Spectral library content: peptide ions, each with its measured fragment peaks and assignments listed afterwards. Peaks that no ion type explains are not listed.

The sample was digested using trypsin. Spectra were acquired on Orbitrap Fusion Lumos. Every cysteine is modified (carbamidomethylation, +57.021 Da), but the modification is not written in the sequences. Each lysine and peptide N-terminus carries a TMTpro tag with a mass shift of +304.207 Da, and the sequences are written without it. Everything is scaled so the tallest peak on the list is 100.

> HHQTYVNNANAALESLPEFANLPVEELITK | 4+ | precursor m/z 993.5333
197.128|11 <internal PV>
227.102|10 <internal PE>
326.170|14 <internal PVE>
374.171|10 <internal PEF>
442.272|6 <b1>
445.207|9 <internal PEFA>
451.320|52 <y1>
455.211|25 <internal PVEE>
486.255|6 <b5++>
518.928|12 <b11+++>
535.789|7 <b6++>
552.367|100 <y2>
559.250|21 <internal PEFAN>
580.300|6 <b13+++>
592.806|8 <b7++>
593.311|10 <b7++ M+1>
649.827|14 <b8++>
665.449|38 <y3>
672.332|26 <internal PEFANL>
685.347|19 <b9++>
685.852|19 <b9++ M+1>
707.389|6 <b3>
742.369|34 <b10++>
769.373|12 <b11-NH3++>
777.887|54 <b11++>
778.535|10 <y4>
804.893|10 <b12-NH3++>
813.407|58 <b12++>
869.951|20 <b13++>
934.465|23 <b14++>
968.984|41 <b15-H2O++>
971.493|7 <b5>
977.985|13 <b15++>
1025.524|17 <b16-H2O++>
1034.525|6 <b16++>
1036.623|10 <y6>
1070.573|11 <b6>
1232.737|32 <y8>
1370.188|7 <b22++>
1370.696|14 <b22++ M+1>
Conf.: firm, 99%

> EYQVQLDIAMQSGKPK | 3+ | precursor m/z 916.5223
228.134|5 <internal QV>
292.129|4 <internal YQ>
305.214|12 <tag ion>
356.193|2 <internal QVQ>
357.177|8 <internal QLD>
406.264|4 <a1>
434.257|29 <b1>
451.320|7 <y1>
456.246|5 <internal VQLD>
490.843|5 <y3++>
519.353|8 <y4++>
548.373|100 <y2>
562.868|11 <y5++>
577.363|5 <internal SGK>
597.320|18 <b2>
626.898|7 <y6++>
692.419|9 <y7++>
697.384|6 <a3>
705.420|3 <internal QSGK>
725.379|49 <b3>
727.937|7 <y8++>
728.438|8 <y8++ M+1>
784.477|9 <y9++>
784.979|11 <y9++ M+1>
796.450|4 <a4>
824.447|44 <b4>
841.992|4 <y10++>
898.530|4 <y11++>
910.853|8 <p-NH3+++>
952.506|23 <b5>
980.672|4 <y3>
1012.092|2 <y13++>
1012.593|3 <y13++ M+1>
1037.701|10 <y4>
1065.590|11 <b6>
1100.601|13 <b14++>
1101.101|28 <b14++ M+1>
1124.729|20 <y5>
1180.618|36 <b7>
1252.791|8 <y6>
1364.739|12 <b9>
1383.829|11 <y7>
1454.863|11 <y8>
1495.783|4 <b10>
1682.986|4 <y10>
1796.049|2 <y11>
Conf.: firm, 99%